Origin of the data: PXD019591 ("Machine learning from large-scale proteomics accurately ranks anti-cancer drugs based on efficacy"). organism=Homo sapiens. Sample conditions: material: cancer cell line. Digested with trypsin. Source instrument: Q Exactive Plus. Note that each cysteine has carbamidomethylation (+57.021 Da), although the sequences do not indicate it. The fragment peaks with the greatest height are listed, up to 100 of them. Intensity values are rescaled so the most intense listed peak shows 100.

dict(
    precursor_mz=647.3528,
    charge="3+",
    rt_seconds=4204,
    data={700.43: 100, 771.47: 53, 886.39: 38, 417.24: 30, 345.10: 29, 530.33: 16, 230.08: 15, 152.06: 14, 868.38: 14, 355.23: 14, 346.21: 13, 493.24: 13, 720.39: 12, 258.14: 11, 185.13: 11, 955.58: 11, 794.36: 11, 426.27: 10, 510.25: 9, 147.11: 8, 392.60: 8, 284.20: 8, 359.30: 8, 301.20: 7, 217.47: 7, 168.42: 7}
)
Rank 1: NDDIQGTAAVALAGLLAAQK (prob. 99%)
Modified residues: none
Molecular formula: C83H142N24O29
Error: -0.5 ppm
Explained intensity: 78%
Bond coverage: 10 of 19
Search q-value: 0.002
Protein match: NAD-dependent malic enzyme, mitochondrial (ME2, P23368)
Protein positions: 277-296
Species: Homo sapiens
Observed mass: 1939.037 Da
Stretches of unproven order: N1-D2, I4-A9, A11-L12, G14-L15, A18-Q19
Annotation: y1 147.11 | y3 346.21 | y4 417.24 | y5 530.33 | y7 700.43 | y8 771.47 | y10 955.58 | b2 230.08 | b3 345.10 | b9 886.39 | y2-NH3 258.14 | b9-H2O 868.38 | internal AL 185.13 | internal VAL 284.20 | internal AVAL 355.23